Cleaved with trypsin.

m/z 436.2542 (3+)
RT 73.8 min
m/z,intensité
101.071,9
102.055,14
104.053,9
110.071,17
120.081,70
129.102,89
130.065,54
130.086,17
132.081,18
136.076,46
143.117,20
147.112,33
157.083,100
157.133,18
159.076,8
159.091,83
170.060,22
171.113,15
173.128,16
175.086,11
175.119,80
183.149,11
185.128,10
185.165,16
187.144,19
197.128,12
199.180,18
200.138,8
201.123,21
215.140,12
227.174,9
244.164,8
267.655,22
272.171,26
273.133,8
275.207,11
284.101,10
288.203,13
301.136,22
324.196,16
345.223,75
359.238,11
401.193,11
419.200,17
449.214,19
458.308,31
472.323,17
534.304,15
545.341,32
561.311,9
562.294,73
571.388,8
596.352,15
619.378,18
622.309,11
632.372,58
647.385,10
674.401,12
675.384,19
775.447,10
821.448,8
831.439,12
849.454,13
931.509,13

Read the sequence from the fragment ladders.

The precursor ion at m/z 436.2542 carries charge 3+, so its neutral mass is 1305.741 Da.

Here is the y series, read from the C-terminus and starting from water plus a proton (19.018):
y1 175.119: +156.101 = R
y2 288.203: +113.084 = L/I
y3 345.223: +57.020 = G
y4 458.308: +113.085 = L/I
y5 545.341: +87.033 = S
y6 632.372: +87.031 = S
Mass difference, last y ion to MH+: 674.38 = an unassigned stretch

In the b series, reading runs from the N-terminus and begins at a proton (1.007):
b? 449.214: +448.207 = an unassigned stretch
b? 562.294: +113.080 = L/I
b? 675.384: +113.090 = L/I
b? 849.454: +174.070 = perhaps S + S

These singly charged ions give only part of the sequence: {448.207}LLSSLGLR. I and L are not distinguished.

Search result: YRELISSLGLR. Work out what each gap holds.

YRE accounts for the 448.207 gap (calc. 448.207).
Total: 1305.740 Da calculated, 1305.741 Da from the precursor.

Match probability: 0.99
Assignments: 175.119 = y1, 345.223 = y3, 562.294 = b4, 632.372 = y6, 136.076 = Y immonium, 545.341 = y5, 458.308 = y4, 449.214 = b3, 675.384 = b5, 534.304 = a4, 102.055 = E immonium, 288.203 = y2, 849.454 = b7, 831.439 = b7-H2O, 647.385 = a5, 821.448 = a7